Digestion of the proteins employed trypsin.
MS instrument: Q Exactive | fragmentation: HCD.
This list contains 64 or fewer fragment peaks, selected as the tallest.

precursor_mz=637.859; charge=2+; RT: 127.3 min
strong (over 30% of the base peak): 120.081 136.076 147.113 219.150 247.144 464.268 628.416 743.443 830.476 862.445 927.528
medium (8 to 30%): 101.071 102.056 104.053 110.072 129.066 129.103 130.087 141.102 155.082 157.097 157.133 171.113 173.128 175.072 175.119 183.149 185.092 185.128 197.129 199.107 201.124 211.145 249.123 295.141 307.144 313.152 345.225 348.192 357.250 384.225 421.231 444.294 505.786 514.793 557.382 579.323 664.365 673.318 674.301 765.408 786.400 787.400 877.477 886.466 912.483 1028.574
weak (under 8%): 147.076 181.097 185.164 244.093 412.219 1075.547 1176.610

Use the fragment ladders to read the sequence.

The neutral mass is 1273.703 Da for the 2+ precursor at m/z 637.859.

Stepping through the y ions from the C-terminus, beginning from water plus a proton (19.018):
y1 175.119: +156.101 = R
y3 345.225: +170.106 = a gap (could be A + V, or G + L/I, in either order)
y4 444.294: +99.069 = V
y5 557.382: +113.088 = L/I
y6 628.416: +71.034 = A
y7 743.443: +115.027 = perhaps D
y8 830.476: +87.033 = S
y9 927.528: +97.052 = P
y10 1028.574: +101.046 = T
From the final y ion to the full peptide (MH+): 246.14 = a gap (could be F + V, in either order)

Reading the b ions from the N-terminus, with a proton (1.007) as the start:
b2 247.144: +246.137 = a gap (could be F + V, in either order)
b3 348.192: +101.048 = T

These steps get as far as [246.137]TPS[115.027]ALV[170.106]R, leaving the gaps open. Mass does not tell L from I, so L stands for either.

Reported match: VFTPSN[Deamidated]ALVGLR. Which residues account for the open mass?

Gap 246.137 -> VF (246.137)
Gap 115.027 -> N[Deamidated] (115.027)
Gap 170.106 -> GL (170.106)
Whole peptide: calculated 1273.703 Da, measured 1273.703.

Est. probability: 99%
Annotated peaks: 120.081 (Imm-F); 129.103 (internal VG-CO); 157.097 (internal VG); 157.133 (internal AL-CO); 171.113 (internal GL); 175.119 (y1); 181.097 (internal TP-H2O); 185.092 (internal PS); 185.128 (internal AL); 199.107 (internal TP); 219.150 (a2); 247.144 (b2); 249.123 (internal FT); 345.225 (y3); 348.192 (b3); 444.294 (y4); 464.268 (y9(2+)); 505.786 (y10-H2O(2+)); 514.793 (y10(2+)); 557.382 (y5); 579.323 (y11-H2O(2+)); 628.416 (y6); 743.443 (y7); 830.476 (y8); 912.483 (b9-H2O); 927.528 (y9); 1028.574 (y10)